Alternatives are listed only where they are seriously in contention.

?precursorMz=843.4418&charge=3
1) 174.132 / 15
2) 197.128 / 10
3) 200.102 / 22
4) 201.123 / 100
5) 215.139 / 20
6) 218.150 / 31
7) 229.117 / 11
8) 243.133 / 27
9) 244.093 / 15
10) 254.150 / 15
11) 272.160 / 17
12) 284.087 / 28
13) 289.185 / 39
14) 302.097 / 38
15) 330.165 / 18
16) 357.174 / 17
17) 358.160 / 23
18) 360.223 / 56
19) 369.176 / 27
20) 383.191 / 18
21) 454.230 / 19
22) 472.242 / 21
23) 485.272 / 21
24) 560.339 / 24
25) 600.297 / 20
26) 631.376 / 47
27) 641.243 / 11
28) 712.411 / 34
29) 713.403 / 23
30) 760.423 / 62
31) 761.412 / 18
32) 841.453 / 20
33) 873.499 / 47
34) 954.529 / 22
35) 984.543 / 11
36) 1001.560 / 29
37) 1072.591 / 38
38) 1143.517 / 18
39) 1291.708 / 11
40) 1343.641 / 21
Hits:
1. SLEGDLEDLKDQIAQLEASLAAAK, probability 99%
Modified residues: none | Matched intensity: 76% | Backbone bonds with an ion: 12 of 23 | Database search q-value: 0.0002 | Taxon: Homo sapiens | Measured neutral mass: 2527.304 Da | Order taken from the database: S1-L2, G4-Q12, S19-L20, A23-K24
Fragment annotation:
218.15  y2
289.19  y3
360.22  y4
560.34  y6
631.38  y7
760.42  y8
873.50  y9
1001.56  y10
1072.59  y11
201.12  b2
330.17  b3
1343.64  b12
272.16  y3-NH3
984.54  y10-NH3
369.18  b4-H2O
200.10  int. AQ
215.14  int. LE-CO
229.12  int. DL
243.13  int. LE
244.09  int. DQ
284.09  int. EGD-H2O
302.10  int. EGD
357.17  int. DQI
358.16  int. DLE
472.24  int. DLKD
485.27  int. LKDQ

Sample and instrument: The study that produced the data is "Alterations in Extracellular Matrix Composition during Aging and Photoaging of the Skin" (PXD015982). The sample under study is from Homo sapiens. Conditions of this sample: material: skin, hip. The peptides result from digestion with trypsin. Measurements were performed with LTQ Orbitrap Velos as the instrument.